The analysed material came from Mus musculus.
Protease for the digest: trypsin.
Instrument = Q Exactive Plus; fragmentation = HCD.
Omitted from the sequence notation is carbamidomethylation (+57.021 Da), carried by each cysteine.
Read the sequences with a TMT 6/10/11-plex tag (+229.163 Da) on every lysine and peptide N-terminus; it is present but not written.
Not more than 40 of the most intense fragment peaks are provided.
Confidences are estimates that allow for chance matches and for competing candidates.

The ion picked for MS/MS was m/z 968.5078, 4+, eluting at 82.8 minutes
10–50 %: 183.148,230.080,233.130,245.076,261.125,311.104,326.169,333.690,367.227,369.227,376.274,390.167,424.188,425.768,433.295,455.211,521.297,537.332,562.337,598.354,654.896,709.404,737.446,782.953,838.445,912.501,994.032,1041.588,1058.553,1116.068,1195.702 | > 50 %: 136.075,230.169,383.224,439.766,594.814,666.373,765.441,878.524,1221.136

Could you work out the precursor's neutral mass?
Computed: 3870.002 Da. Method: (m/z − 1.00728) × 4.

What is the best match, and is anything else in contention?
HGLEVIYM[Oxidation]IEPIDEYCVQQLKEFEGK
Estimated confidence: 99%

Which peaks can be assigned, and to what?
376.274,y1
433.295,y2
562.337,y3
709.404,y4
838.445,y5
1195.702,y6
598.354,y6(2+)
654.896,y7(2+)
782.953,y9(2+)
912.501,y11(2+)
994.032,y12(2+)
1058.553,y13(2+)
1116.068,y14(2+)
1221.136,y16(2+)
367.227,b1
537.332,b3
666.373,b4
333.690,b4(2+)
765.441,b5
383.224,b5(2+)
878.524,b6
439.766,b6(2+)
1041.588,b7
521.297,b7(2+)
594.814,b8(2+)
737.446,a5
233.130,int(M[Oxidation]I-CO)
245.076,int(DE)
261.125,int(M[Oxidation]I)
311.104,int(YM[Oxidation])
326.169,int(PID)
390.167,int(M[Oxidation]IE)
424.188,int(IYM[Oxidation])
455.211,int(EPID)
136.075,imm Y
230.169,cleaved tag

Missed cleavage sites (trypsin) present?
missed=1; after K21.

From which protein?
Heat shock protein HSP 90-alpha (Hsp90aa1, P07901), residues 515 to 540.

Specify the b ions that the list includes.
b1, b3, b4, b5, b6, b7 and b8.

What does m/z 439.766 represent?
The peak at m/z 439.766 belongs to b6(2+), i.e. the first 6 residues (HGLEVI), charge 2+.